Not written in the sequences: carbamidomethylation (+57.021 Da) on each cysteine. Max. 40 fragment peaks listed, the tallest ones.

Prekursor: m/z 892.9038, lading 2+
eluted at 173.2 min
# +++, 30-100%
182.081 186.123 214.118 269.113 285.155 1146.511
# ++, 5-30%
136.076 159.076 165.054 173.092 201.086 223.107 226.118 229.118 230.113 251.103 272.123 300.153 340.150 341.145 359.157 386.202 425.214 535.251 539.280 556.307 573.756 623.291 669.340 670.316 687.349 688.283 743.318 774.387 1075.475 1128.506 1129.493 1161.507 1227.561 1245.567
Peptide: NVATGLMSADDAVEAASY
How sure: very strong, 99%
Calculated monoisotopic mass: 1783.7934 Da; Intensity explained: 85%; Backbone bonds with an ion: 12 of 17; Cleavage: one end was not made by the enzyme; Order not fixed by the main ion series: N1-V2, G5-L6, A9-D11, E14-A15
Annotation:
y2: 269.113
a2: 186.123
b2: 214.118
y1: 182.081
b3: 285.155
b12: 1146.511
Imm-Y: 136.076
b6: 556.307
VE internal: 229.118
TG internal: 159.076
b12-H2O: 1128.506
b7: 687.349
y2-H2O: 251.103
b4: 386.202
b13: 1245.567
AVE internal: 300.153
EA internal: 201.086
b11: 1075.475
b6-NH3: 539.280
y3: 340.150
b7-NH3: 670.316
ATG internal: 230.113
b7-H2O: 669.340
AT internal: 173.092
b5-H2O: 425.214
EAAS internal: 359.157
EAA internal: 272.123
b13-H2O: 1227.561
b8: 774.387

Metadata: Sample species: Phormidium sp. OSCR. Sample conditions: material: cell pellet; treatment: 13C-bicarbonate (2% 13C); setting: stirred photobioreactor, 16:8 h light:dark. Protease used: trypsin. Instrument: Q Exactive; fragmentation: HCD.